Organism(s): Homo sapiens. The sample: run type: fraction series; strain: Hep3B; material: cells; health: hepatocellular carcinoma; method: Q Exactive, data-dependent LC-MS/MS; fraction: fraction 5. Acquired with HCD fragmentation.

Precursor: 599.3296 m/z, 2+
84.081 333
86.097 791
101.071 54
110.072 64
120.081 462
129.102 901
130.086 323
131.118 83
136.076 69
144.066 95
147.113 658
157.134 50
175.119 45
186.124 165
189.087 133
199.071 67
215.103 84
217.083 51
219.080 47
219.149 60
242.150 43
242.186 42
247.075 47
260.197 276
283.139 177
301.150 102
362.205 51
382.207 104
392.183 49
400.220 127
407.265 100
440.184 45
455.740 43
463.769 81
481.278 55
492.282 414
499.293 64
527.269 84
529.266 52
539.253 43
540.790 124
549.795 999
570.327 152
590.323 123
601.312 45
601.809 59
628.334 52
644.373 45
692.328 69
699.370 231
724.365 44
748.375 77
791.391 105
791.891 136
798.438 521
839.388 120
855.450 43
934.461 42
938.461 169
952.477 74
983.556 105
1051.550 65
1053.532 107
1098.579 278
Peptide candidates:
#1 VN(deam)GKVEYFLK | 99%
Modified residues: deamidation on N2 | Chemical formula: C57H88N12O16 | Calculated mass: 1196.6441 Da | Cleavages seen: 9 of 9 | From protein: Chromobox protein homolog 3 (CBX3, Q13185) | Location: 41-50 | Measured neutral mass: 1196.645 Da | Residues the ladder does not order: none
Assigned peaks:
84.081: immonium K-NH3
86.097: immonium L/I
120.081: immonium F
129.102: y1-H2O
130.086: y1-NH3
136.076: immonium Y
147.113: y1
186.124: internal GK
215.103: b2
242.186: y2-H2O
260.197: y2
301.150: internal N(deam)GK
382.207: b4-H2O
392.183: internal VEY
400.220: b4
407.265: y3
440.184: internal EYF
463.769: y7^2+
481.278: b5-H2O
492.282: y8^2+
499.293: b5
539.253: internal VEYF
540.790: y9-H2O^2+
549.795: y9^2+
570.327: y4
590.323: parent-H2O^2+
628.334: b6
699.370: y5
791.391: b7
798.438: y6
938.461: b8
983.556: y8
1051.550: b9
1098.579: y9